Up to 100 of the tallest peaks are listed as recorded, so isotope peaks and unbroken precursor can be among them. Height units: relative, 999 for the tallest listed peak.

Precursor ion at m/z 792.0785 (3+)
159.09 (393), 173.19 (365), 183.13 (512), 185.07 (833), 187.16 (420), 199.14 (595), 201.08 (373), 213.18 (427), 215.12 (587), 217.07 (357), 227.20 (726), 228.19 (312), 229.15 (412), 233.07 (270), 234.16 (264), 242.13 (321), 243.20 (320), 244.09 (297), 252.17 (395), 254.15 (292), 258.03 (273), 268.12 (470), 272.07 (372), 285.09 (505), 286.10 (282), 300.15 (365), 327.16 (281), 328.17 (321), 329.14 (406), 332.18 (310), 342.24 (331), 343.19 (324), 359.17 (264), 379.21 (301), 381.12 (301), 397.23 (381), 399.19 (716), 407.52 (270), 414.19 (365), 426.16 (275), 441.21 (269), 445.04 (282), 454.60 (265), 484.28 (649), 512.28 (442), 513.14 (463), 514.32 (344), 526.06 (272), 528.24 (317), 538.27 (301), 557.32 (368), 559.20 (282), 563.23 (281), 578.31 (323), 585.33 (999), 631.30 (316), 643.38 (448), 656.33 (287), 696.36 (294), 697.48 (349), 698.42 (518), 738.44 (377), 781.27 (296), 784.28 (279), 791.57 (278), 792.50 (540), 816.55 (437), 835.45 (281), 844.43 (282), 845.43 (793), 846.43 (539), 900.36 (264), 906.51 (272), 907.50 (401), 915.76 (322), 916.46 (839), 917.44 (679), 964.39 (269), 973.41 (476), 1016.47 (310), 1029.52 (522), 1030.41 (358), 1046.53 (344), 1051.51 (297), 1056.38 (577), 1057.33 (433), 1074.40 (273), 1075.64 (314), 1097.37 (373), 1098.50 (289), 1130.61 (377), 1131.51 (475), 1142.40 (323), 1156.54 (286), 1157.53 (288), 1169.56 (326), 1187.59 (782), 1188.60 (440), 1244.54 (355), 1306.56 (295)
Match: FHNIMSNETIGTLAFLTSEIK(+8) (99%)
Molecular formula: C100[13C]6H168N24[15N]2O33S; Error: +0.3 ppm; Explained intensity: 27%; From protein: Ubiquitin conjugation factor E4 A (UBE4A, Q14139); Taxon: Homo sapiens; Neutral mass: 2373.214 Da
Assigned peaks: 585.33 = y5, 916.46 = y8, 845.43 = y7, 1187.59 = y11 or b10, 399.19 = b3, 484.28 = y4, 846.43 = y7+i, 1029.52 = y9, 698.42 = y6, 285.09 = b2, 973.41 = b8, 268.12 = y2, 643.38 = b5, 512.28 = b4, 397.23 = y3, 1130.61 = y10, 1030.41 = y9+i, 1244.54 = b11, 844.43 = b7, 1074.40 = b9

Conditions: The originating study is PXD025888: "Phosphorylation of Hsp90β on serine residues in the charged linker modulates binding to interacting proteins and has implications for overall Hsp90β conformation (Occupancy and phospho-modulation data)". Sample origin: Homo sapiens. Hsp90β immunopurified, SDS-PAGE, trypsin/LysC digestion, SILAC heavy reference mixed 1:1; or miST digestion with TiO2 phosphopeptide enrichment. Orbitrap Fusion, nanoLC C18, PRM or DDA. Instrument: Orbitrap Fusion. MS2 resolution: low (0.5 m/z tolerance).